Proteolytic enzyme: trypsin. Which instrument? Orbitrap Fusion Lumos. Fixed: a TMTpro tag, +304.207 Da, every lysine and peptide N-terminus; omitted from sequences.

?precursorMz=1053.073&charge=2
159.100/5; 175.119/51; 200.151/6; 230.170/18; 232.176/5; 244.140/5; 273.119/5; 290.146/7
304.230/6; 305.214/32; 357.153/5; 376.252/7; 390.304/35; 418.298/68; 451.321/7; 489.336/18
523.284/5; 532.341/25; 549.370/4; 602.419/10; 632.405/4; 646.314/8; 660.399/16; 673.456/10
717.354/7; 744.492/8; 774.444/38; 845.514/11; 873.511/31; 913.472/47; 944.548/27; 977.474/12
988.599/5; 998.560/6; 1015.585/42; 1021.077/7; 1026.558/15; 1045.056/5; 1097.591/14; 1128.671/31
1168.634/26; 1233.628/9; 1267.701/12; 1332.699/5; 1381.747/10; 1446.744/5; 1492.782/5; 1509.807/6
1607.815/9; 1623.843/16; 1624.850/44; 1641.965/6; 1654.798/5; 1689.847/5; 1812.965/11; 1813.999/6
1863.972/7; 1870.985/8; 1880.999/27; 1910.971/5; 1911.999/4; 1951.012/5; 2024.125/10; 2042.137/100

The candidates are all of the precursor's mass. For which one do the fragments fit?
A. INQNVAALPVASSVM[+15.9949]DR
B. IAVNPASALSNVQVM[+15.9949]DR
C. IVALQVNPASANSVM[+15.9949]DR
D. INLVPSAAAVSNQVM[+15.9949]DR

Chosen: A (INQNVAALPVASSVM[+15.9949]DR). How many b and y ions does each candidate match? 11 for A, 4 for B, 3 for C and 5 for D.

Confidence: 0.99
Peak assignments: y1 175.119 | y2-NH3 273.119 | y2 290.146 | tag ion 305.214 | internal NQN 357.153 | a1 390.304 | b1 418.298 | b2 532.341 | a3 632.405 | y6-CH4SO 646.314 | b3 660.399 | y7-CH4SO 717.354 | b4 774.444 | a5 845.514 | b5 873.511 | y9-CH4SO 913.472 | b6 944.548 | y9 977.474 | b7-NH3 998.560 | b7 1015.585 | parent-CH4SO++ 1021.077 | y10-CH4SO 1026.558 | y11-CH4SO 1097.591 | b8 1128.671 | y12-CH4SO 1168.634 | y13-CH4SO 1267.701 | y14-CH4SO 1381.747 | y15-CH4SO 1509.807 | y16-CH4SO 1623.843